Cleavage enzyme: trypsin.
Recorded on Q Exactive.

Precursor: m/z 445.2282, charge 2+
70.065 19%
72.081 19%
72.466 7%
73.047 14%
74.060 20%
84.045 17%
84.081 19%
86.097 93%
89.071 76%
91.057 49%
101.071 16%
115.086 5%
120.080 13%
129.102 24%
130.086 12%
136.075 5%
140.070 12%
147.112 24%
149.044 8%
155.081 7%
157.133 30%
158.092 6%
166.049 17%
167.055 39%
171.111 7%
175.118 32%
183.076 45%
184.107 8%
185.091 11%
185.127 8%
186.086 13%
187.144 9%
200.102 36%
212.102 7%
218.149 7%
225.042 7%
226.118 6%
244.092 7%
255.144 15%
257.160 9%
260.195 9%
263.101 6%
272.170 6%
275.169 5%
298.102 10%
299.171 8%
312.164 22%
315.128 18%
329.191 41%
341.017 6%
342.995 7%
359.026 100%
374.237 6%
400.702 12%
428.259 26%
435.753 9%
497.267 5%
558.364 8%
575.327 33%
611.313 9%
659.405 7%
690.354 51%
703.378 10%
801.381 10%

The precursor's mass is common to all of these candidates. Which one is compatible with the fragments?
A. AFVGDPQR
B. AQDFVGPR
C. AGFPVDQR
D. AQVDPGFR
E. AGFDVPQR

Answer: B, AQDFVGPR.

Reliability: 0.99
Fragment annotation:
690.354,y(6)
183.076,b(2)-NH3
329.191,y(3)
200.102,b(2)
575.327,y(5)
175.118,y(1)
428.259,y(4)
312.164,y(3)-NH3
70.065,Imm-P
72.081,Imm-V
315.128,b(3)
84.045,Imm-Q-NH3
101.071,Imm-Q
255.144,y(2)-NH3
120.080,Imm-F
400.702,y(7)-H2O^2
298.102,b(3)-NH3
801.381,y(7)-NH3
272.170,y(2)
158.092,y(1)-NH3